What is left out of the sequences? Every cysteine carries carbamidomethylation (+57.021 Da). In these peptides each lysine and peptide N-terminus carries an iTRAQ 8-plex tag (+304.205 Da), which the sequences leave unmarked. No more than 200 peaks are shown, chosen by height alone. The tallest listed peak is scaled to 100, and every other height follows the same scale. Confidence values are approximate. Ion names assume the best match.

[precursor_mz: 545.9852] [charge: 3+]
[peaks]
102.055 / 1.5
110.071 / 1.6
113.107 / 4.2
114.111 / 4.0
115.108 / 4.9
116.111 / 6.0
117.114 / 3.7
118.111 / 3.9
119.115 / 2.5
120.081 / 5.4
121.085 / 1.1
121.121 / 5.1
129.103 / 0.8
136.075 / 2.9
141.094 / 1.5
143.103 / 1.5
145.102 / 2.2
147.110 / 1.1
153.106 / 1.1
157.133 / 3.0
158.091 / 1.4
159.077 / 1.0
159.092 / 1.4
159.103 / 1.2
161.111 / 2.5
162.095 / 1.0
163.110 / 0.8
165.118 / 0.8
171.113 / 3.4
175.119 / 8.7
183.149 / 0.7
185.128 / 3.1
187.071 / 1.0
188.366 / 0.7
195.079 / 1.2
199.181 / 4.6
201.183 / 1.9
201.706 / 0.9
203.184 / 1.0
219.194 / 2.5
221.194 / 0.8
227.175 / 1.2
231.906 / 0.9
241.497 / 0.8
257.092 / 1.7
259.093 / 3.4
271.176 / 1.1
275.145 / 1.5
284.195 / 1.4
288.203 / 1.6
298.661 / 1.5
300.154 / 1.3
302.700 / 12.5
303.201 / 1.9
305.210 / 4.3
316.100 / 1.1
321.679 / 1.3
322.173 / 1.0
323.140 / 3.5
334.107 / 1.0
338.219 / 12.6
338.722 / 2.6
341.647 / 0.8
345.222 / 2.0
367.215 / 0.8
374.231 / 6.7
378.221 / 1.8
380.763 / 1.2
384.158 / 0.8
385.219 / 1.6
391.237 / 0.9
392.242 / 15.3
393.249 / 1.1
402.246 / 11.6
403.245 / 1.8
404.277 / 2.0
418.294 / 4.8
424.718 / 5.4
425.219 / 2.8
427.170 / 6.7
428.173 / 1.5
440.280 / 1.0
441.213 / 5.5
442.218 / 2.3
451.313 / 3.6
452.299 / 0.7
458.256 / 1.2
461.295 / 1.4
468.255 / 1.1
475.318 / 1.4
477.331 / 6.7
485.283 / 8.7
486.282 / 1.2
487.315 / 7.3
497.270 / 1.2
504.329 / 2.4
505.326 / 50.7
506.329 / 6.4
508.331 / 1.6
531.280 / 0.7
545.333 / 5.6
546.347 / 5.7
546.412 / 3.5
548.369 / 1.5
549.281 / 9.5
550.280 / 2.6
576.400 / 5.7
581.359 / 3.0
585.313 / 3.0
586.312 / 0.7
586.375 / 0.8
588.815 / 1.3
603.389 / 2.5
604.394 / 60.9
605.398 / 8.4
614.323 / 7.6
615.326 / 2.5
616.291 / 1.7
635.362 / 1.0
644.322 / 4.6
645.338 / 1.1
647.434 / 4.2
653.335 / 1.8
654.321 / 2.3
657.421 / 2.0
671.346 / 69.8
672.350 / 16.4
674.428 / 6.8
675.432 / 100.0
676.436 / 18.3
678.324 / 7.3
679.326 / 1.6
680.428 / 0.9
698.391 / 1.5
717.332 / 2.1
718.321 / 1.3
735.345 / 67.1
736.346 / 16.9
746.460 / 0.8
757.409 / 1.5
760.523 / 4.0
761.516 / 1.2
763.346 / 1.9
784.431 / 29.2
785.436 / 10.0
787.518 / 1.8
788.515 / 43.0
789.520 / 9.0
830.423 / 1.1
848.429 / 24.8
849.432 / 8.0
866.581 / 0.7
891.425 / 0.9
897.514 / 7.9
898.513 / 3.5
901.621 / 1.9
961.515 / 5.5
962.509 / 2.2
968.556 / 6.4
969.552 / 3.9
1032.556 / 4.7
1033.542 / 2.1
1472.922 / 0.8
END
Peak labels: y1 = 175.119; y2 = 288.203; y3 = 345.222; y4 = 402.246; y5 = 549.281; y5²⁺ = 275.145; y6 = 678.324; y7 = 735.345; y8 = 848.429; y8²⁺ = 424.718; y9 = 961.515; y10 = 1032.556; b1 = 392.242; b2 = 505.326; b3 = 604.394; b4 = 675.432; b5 = 788.515; y1-NH3 = 158.091; y2-NH3 = 271.176; y4-NH3 = 385.219; y5-CH4SO = 485.283; y6-CH4SO = 614.323; y7-CH4SO = 671.346; y7-H2O = 717.332; y7-NH3 = 718.321; y8-CH4SO = 784.431; y8-H2O = 830.423; y9-CH4SO = 897.514; y10-CH4SO = 968.556; b2-H2O = 487.315; b4-H2O = 657.421; a2 = 477.331; a3 = 576.400; a5 = 760.523; int. AL-CO = 157.133; int. GE-CO = 159.077; int. VA = 171.113; int. AL = 185.128; int. GE = 187.071; int. LI-CO = 199.181; int. LI = 227.175; int. LVA = 284.195; int. IGE = 300.154; int. GEM(ox) = 334.107; imm E = 102.055; cleaved tag = 305.210; reporter = 113.107; reporter = 114.111; reporter = 115.108; reporter = 116.111; reporter = 117.114; reporter = 118.111; reporter = 119.115; reporter = 121.121; b1 iso1 = 393.249; y8²⁺ iso1 = 425.219; y5-CH4SO iso1 = 486.282; b2 iso1 = 506.329; y5 iso1 = 550.280; b3 iso1 = 605.398; y6-CH4SO iso1 = 615.326; y7-CH4SO iso1 = 672.350; b4 iso1 = 676.436; y6 iso1 = 679.326; y7 iso1 = 736.346; y8-CH4SO iso1 = 785.436; b5 iso1 = 789.520; y8 iso1 = 849.432; y9-CH4SO iso1 = 898.513; y10-CH4SO iso1 = 969.552
Peptide call: SLVALIGEM(ox)GGLR - high, 99%
Mods: oxidation on M9
Calculated mass: 1634.9332 Da
Precursor mass error: +0.3 ppm
Explained intensity: 79%
From protein: H15 domain-containing protein (PHATRDRAFT_50493, B7GE97)
Position in protein: 1297-1309
Organism: Phaeodactylum tricornutum
Neutral mass: 1634.934 Da

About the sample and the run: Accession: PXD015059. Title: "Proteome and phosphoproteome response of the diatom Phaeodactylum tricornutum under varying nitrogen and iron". The sample was prepared from Phaeodactylum tricornutum. Recorded for this sample: material: cells. Proteins were digested with trypsin. The peptides were measured on LTQ Orbitrap Velos.